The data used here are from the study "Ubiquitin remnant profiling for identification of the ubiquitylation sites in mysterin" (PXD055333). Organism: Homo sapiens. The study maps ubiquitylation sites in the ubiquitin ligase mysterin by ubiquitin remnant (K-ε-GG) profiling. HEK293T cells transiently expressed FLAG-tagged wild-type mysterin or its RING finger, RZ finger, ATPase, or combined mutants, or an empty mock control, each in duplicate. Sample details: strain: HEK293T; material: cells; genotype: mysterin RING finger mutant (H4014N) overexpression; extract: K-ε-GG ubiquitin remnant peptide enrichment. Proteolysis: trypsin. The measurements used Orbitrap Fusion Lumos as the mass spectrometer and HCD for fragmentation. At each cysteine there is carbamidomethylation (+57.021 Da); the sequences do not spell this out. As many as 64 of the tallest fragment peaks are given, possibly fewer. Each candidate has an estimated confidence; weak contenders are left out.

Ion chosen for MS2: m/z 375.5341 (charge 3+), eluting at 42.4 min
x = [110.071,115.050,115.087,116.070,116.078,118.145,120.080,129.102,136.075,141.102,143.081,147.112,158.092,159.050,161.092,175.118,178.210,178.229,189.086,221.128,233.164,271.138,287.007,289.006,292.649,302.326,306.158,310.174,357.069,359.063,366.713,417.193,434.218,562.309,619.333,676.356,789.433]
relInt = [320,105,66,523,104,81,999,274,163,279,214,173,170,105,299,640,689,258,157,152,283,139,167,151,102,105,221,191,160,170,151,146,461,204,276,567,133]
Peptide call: STFIK(+114.04)QMR
Probability correct: 0.75
Other candidates: STFLK(+114.04)QMR [0.20]
Neutral mass: 1123.580 Da
Ion assignments, taking the likeliest candidate: 120.080 immonium F, 175.118 y1, 676.356 y4, 434.218 y3, 161.092 a2, 306.158 y2, 158.092 y1-NH3, 189.086 b2, 417.193 y3-NH3, 789.433 y5